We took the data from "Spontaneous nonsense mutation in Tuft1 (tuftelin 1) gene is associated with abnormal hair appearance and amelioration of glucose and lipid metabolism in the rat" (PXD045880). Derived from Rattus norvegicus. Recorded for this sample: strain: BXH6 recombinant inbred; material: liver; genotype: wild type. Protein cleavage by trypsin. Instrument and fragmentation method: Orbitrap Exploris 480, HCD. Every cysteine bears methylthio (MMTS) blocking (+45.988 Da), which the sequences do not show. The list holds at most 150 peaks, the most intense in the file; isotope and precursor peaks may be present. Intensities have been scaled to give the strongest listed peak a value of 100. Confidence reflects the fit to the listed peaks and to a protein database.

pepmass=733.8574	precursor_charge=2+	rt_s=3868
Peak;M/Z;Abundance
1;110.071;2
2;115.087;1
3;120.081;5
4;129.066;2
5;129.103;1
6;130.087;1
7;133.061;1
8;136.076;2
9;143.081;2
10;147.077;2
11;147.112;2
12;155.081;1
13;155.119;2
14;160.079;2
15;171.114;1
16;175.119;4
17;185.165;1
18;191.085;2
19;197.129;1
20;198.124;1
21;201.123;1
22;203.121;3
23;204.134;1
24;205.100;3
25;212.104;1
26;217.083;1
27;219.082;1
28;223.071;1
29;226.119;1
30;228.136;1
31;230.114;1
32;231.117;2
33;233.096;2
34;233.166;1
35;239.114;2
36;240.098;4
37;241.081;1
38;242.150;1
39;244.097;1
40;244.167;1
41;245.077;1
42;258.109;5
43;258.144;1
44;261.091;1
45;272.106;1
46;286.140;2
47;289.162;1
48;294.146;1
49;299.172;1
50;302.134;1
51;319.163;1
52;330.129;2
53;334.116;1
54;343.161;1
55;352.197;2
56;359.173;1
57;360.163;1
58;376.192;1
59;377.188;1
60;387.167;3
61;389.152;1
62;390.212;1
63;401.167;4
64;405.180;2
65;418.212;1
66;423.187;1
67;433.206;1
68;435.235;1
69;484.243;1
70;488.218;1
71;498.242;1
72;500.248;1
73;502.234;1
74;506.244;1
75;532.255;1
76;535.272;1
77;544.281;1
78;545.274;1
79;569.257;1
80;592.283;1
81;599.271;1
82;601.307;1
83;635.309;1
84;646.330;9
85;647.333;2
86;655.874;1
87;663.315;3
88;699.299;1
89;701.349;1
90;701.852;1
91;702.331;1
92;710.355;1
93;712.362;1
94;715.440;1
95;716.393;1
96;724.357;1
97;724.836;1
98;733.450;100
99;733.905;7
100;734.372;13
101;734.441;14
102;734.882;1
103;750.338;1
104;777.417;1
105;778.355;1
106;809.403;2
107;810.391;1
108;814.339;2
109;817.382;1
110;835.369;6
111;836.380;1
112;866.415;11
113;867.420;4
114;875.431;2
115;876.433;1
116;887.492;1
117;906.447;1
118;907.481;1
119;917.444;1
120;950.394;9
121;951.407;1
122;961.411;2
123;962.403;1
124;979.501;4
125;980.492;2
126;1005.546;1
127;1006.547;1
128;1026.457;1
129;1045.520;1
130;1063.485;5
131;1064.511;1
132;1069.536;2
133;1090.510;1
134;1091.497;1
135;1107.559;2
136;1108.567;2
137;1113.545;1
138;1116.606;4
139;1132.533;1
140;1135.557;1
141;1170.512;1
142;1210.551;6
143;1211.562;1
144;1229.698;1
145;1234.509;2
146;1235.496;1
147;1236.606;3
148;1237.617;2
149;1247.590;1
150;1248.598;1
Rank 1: VMEQLGYPNPYR
Confidence in the match: confident
Chemical formula: C66H99N17O19S
Theoretical neutral mass: 1465.7024 Da
Precursor error: -1.5 ppm
Explained intensity: 16%
Backbone bonds with an ion: 8 of 11
Neutral mass: 1465.700 Da
Ions assigned: Imm-Y at 136.08, y1 at 175.12, a2 at 203.12, b2 at 231.12, internal QLG at 299.17, b3 at 360.16, internal MEQ at 389.15, y3-NH3 at 418.21, y3 at 435.24, b4 at 488.22, internal MEQL at 502.23, y4-NH3 at 532.26, b5 at 601.31, y5 at 646.33, y5 M+1 at 647.33, y6 at 809.40, y7 at 866.42, y7 M+1 at 867.42, y8 at 979.50, y9 at 1107.56, y9 M+1 at 1108.57, y10 at 1236.61, y10 M+1 at 1237.62